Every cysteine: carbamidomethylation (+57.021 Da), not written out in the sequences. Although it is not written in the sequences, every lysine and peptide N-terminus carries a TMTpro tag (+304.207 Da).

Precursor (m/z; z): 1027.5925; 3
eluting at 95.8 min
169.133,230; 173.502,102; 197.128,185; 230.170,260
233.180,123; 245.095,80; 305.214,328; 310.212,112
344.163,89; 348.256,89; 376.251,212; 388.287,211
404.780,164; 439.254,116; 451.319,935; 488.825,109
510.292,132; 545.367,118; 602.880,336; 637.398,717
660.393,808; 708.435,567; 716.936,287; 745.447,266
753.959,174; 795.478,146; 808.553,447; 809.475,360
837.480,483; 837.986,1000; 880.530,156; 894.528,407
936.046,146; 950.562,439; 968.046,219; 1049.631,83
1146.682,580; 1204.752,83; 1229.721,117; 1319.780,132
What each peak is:
y1 +K	451.319
y2 +W	637.398
y3 +A	708.435
y4 +E	837.480
y5 +L	950.562
y6 +V	1049.631
y7 +P	1146.682
b1 +A	376.251
b2 +K	808.553
b2++	404.780
b4++ +PA	488.825
b5++ +L	545.367
b6 +D	1204.752
b6++	602.880
b7 +D	1319.780
b7++	660.393
b8++ +L	716.936
b9++ +G	745.447
b10++ +Q	809.475
b11++ +G	837.986
b12++ +L	894.528
b13++ +M(+15.99)	968.046
y8-CH4SO	1229.721
a1	348.256
PV-CO internal	169.133
PV internal	197.128
M(+15.99)P internal	245.095
PVL internal	310.212
M(+15.99)PV internal	344.163
PVLE internal	439.254
PVLEA internal	510.292
tag ion	305.214
Candidates: {"AKPALDDLGQGLM(+15.99)PVLEAWK": "very strong"}
Calculated monoisotopic mass: 3079.7562 Da
Precursor mass error: -0.2 ppm
Share of listed intensity explained: 89%
Cleavages seen: 18 of 19
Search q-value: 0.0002
Taxon: Rattus norvegicus
Neutral mass: 3079.756 Da
Residues the ladder does not order: P3-A4

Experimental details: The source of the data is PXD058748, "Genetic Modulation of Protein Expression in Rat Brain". The sample was obtained from Rattus norvegicus. Experimental condition: material: whole brain. Digestion: trypsin. Recorded with HCD fragmentation (instrument: Orbitrap Fusion).